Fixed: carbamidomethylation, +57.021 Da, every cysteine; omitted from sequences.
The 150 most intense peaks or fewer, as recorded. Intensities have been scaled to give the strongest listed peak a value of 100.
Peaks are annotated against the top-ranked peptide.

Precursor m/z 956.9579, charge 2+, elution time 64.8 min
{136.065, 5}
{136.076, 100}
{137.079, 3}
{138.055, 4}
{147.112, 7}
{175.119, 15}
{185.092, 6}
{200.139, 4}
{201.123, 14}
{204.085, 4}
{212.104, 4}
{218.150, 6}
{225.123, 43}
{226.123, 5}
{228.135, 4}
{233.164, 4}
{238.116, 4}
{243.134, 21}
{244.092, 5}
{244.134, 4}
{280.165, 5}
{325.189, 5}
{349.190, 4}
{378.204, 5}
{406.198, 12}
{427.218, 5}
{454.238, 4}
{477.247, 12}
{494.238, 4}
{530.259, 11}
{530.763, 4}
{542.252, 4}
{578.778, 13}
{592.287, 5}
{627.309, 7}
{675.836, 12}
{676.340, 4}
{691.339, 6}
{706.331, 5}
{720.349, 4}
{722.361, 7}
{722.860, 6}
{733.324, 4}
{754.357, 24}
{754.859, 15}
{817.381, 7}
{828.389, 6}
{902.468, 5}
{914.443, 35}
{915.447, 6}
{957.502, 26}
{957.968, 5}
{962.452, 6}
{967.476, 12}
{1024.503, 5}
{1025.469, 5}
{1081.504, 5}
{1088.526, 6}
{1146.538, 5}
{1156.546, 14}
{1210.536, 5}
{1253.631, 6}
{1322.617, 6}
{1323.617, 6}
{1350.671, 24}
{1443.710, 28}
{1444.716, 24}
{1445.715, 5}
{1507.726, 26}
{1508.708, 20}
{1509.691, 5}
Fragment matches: y1 147.11; y2 218.15; y3 349.19; y4 477.25; y5 592.29; y6 691.34; y9 1081.50; y10 1210.54; y11 1323.62; y13 1507.73; y13^2 754.36; b2 243.13; b3 406.20; y2-H2O 200.14; y2-NH3 201.12; y10-CH4SO 1146.54; y13-CH4SO 1443.71; y13-CH4SO^2 722.36; b2-H2O 225.12; a3 378.20; int. PS 185.09; int. DQ 244.09; int. PSLE 427.22; imm Y 136.08; imm Y isotope 137.08; y13-CH4SO^2 isotope 722.86; y13^2 isotope 754.86; y13-CH4SO isotope 1444.72; y13-CH4SO 2nd isotope 1445.72
Possible identities: {"[+42.0106]-SLYPSLEDM[+15.9949]KVDQMAK": "99%"}
Modifications: acetylation on the N-terminus and oxidation on M9
Theoretical neutral mass: 1911.8958 Da
Error: +2.8 ppm
Explained intensity: 55%
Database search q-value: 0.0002
Taxon: Dreissena polymorpha
Order not shown by the fragments: S1-L2, P4-S5, D8-K10

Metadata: Species sampled: Dreissena polymorpha. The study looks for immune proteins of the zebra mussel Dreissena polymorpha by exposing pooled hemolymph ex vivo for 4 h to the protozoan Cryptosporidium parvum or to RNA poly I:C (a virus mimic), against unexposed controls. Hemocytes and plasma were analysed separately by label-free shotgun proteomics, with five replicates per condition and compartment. Enzyme used for proteolysis: trypsin. Instrument = Q Exactive HF.